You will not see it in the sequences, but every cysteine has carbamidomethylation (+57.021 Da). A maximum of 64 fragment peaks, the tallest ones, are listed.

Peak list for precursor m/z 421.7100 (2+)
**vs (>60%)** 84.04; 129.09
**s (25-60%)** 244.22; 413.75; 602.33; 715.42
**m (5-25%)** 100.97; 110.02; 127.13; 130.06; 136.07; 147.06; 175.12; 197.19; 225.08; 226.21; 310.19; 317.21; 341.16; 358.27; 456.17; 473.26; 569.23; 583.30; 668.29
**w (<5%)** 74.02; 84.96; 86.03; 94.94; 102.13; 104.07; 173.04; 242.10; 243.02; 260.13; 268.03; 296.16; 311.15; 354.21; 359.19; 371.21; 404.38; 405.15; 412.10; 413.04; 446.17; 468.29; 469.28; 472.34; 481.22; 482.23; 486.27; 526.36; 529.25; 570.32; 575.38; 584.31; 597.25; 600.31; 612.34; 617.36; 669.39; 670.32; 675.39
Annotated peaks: y1 175.12, y3 317.21, y6 600.31, b2 129.09, b3 243.02, b5 469.28, b6 526.36, b7 597.25, b8 668.29, y5-NH3 486.27, y6-NH3 583.30, b3-H2O 225.08, b3-NH3 226.21, a2 100.97, y6-NH3 13C 584.31, b8 13C 669.39
Proposed peptide: AGNPEGAAR
Conf.: strong
Mods: none
Chemical formula: C33H55N13O13
Calculated monoisotopic mass: 841.4042 Da
Precursor mass error: +1.4 ppm
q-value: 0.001
From protein: FK506-binding protein-like (FKBPL, Q9UIM3)
Location: 223-231
Species: Homo sapiens
Observed mass: 841.405 Da
Residues whose order the peaks leave open: A1-G2, P4-E5

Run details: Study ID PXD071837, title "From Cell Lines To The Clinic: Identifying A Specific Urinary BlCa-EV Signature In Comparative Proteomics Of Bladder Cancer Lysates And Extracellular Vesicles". The sample analysed here came from Homo sapiens. The protein sample was treated with trypsin for digestion. Acquisition details: instrument Orbitrap Eclipse, fragmentation HCD. The fragment scans are low resolution (about ±0.5 m/z).